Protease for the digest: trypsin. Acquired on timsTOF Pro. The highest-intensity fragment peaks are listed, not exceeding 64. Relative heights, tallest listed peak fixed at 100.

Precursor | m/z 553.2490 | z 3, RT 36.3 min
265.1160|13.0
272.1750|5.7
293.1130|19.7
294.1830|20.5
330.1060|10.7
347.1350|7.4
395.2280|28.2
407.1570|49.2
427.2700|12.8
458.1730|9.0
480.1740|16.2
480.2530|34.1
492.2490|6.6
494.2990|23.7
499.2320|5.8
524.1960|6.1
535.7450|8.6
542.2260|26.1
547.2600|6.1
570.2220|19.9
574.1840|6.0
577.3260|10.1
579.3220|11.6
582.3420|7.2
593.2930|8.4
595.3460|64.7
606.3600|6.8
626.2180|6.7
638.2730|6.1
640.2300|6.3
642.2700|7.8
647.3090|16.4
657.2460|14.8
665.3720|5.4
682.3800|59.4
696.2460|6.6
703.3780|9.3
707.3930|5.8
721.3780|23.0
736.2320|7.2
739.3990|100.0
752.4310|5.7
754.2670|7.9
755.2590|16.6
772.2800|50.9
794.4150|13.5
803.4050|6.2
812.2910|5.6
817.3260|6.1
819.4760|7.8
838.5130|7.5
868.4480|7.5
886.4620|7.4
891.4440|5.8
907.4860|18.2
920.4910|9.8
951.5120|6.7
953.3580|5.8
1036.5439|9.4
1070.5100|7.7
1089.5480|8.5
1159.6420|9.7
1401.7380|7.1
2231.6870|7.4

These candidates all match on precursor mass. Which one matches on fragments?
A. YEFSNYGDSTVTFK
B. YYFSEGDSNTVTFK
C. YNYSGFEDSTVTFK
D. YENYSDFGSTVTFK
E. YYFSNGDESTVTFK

Pick D, YENYSDFGSTVTFK. b and y ions with a match: 6 for A, 4 for B, 5 for C, 12 for D and 5 for E.

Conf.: secure
Annotation: 294.1830 y2 +FK | 395.2280 y3 +T | 494.2990 y4 +V | 595.3460 y5 +T | 682.3800 y6 +S | 739.3990 y7 +G | 886.4620 y8 +F | 293.1130 b2 +YE | 407.1570 b3 +N | 570.2220 b4 +Y | 657.2460 b5 +S | 772.2800 b6 +D | 577.3260 y5-H2O | 721.3780 y7-H2O | 868.4480 y8-H2O | 492.2490 y9-H2O²⁺ | 1070.5100 y10-H2O | 640.2300 b5-NH3 | 754.2670 b6-H2O | 755.2590 b6-NH3 | 265.1160 a2 | 542.2260 a4 | 480.1740 int(NYSD)
Apparently also in the isolation window: LGKQPVELSQVFSAR (3+, m/z 553.64): 427.2700 b4 | 579.3220 y5 | 752.4310 b7 | 794.4150 y7 | 1036.5439 y9